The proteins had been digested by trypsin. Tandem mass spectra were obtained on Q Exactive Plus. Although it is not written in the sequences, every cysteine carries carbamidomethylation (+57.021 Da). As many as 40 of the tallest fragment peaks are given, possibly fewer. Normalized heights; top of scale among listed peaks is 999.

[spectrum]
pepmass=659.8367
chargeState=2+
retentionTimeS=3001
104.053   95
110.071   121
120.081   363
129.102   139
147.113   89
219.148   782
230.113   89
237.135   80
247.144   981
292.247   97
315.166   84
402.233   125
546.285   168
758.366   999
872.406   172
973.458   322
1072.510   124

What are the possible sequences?
- VFVTNPDGSPASK, probability 99%

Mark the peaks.
120.081 (imm(F)), 129.102 (y1-18), 147.113 (y1), 219.148 (a2), 247.144 (b2), 315.166 (internal VTN), 402.233 (y4), 546.285 (y6), 758.366 (y8), 872.406 (y9), 973.458 (y10), 1072.510 (y11)

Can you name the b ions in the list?
b2.